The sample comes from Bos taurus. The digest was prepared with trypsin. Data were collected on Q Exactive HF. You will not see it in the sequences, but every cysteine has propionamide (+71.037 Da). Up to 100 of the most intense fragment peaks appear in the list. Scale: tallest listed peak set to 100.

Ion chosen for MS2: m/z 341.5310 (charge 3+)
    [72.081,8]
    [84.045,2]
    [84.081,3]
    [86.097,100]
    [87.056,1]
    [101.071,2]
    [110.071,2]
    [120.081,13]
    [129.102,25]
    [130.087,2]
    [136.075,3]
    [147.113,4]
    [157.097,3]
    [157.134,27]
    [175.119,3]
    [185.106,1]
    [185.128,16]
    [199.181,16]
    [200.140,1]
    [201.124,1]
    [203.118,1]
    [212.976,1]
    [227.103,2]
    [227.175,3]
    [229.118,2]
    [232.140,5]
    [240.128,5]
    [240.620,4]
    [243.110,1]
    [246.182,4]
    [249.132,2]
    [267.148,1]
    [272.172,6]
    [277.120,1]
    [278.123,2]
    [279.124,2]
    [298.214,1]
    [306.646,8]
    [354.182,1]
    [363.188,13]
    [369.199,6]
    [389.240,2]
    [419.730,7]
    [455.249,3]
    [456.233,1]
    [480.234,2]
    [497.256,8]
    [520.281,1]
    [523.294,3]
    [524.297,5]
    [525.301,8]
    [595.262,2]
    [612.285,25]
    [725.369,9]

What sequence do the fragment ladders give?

A precursor at m/z 341.5310 with charge 3+ means a neutral mass of 1021.571 Da.

y ions in order from the C-terminus, measured from water plus a proton (19.018):
y1 175.119: +156.101 = R
y2 232.140: +57.021 = G
y3 369.199: +137.059 = H
y4 497.256: +128.057 = Q
y5 612.285: +115.029 = D
y6 725.369: +113.084 = L/I
Between the last y ion and the whole peptide (MH+): 297.21 = a gap that this step does not resolve

Stepping through the b ions from the N-terminus, beginning from a proton (1.007):
b2 185.128: +184.121 = a gap (could be A + L/I, in either order)
b3 298.214: +113.086 = L/I

What the steps support is [184.121]LLDQHGR; they leave the rest open. Read L as L or I.

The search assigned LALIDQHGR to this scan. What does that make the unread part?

The gap of 184.121 is LA, calculated 184.121.
The peptide's calculated mass is 1021.567 Da.

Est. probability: 99%
Fragment matches:
y1 175.119
y2 232.140
y3 369.199
y3++ 185.106
y4 497.256
y4++ 249.132
y5 612.285
y5++ 306.646
y6 725.369
y6++ 363.188
y7++ 419.730
y8++ 455.249
b2 185.128
b3 298.214
y4-NH3 480.234
y4-NH3++ 240.620
y5-NH3 595.262
y6-H2O++ 354.182
a2 157.134
LI-CO internal 199.181
ID-CO internal 201.124
LI internal 227.175
ID internal 229.118
Q-NH3 immonium 84.045
L/I immonium 86.097
Q immonium 101.071
H immonium 110.071